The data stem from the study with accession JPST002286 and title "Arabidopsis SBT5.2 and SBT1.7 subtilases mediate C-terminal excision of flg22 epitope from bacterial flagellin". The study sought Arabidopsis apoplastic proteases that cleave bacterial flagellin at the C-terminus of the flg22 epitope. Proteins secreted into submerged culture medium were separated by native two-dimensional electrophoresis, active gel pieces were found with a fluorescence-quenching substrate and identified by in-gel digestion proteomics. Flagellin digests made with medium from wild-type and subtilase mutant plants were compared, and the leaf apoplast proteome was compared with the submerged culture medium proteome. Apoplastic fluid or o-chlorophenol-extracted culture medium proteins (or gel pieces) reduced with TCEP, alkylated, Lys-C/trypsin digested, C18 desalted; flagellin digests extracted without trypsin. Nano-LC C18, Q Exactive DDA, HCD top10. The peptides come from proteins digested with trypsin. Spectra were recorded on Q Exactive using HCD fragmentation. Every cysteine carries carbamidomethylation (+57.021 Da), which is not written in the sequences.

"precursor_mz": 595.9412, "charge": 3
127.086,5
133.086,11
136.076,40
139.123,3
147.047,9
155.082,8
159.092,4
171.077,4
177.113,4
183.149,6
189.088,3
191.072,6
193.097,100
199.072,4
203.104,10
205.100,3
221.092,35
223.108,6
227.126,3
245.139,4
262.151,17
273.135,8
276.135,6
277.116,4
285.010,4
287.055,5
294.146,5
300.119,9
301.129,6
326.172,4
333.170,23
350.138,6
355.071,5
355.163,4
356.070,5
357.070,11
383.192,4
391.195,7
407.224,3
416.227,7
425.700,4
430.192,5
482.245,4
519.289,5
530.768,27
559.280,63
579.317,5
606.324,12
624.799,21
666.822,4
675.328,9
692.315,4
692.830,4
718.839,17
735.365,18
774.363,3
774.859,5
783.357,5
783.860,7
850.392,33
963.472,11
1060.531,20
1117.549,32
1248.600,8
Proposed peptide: GYESTMGPIDESKESR (0.99)
Modifications: none; Formula: C73H116N20O30S; Monoisotopic mass: 1784.7887 Da; Bond coverage: 13 of 15; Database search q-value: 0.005; Observed mass: 1784.802 Da
Ion assignments:
127.086,5 int GP-CO
133.086,11 none
136.076,40 Imm-Y
139.123,3 none
147.047,9 none
155.082,8 int GP
159.092,4 none
171.077,4 int ST-H2O
177.113,4 none
183.149,6 none
189.088,3 int ST
191.072,6 none
193.097,100 a2
199.072,4 none
203.104,10 none
205.100,3 none
221.092,35 b2
223.108,6 none
227.126,3 none
245.139,4 none
262.151,17 y2
273.135,8 none
276.135,6 none
277.116,4 none
285.010,4 none
287.055,5 none
294.146,5 none
300.119,9 none
301.129,6 none
326.172,4 int PID
333.170,23 none
350.138,6 b3
355.071,5 none
355.163,4 none
356.070,5 none
357.070,11 none
383.192,4 int GPID
391.195,7 y3
407.224,3 none
416.227,7 none
425.700,4 y7++
430.192,5 none
482.245,4 y8++
519.289,5 y4
530.768,27 y9++
559.280,63 y10++
579.317,5 none
606.324,12 y5
624.799,21 y11++
666.822,4 none
675.328,9 y12++
692.315,4 none
692.830,4 none
718.839,17 y13++
735.365,18 y6
774.363,3 y14-H2O++
774.859,5 y14-H2O++ iso1
783.357,5 y14++
783.860,7 y14++ iso1
850.392,33 y7
963.472,11 y8
1060.531,20 y9
1117.549,32 y10
1248.600,8 y11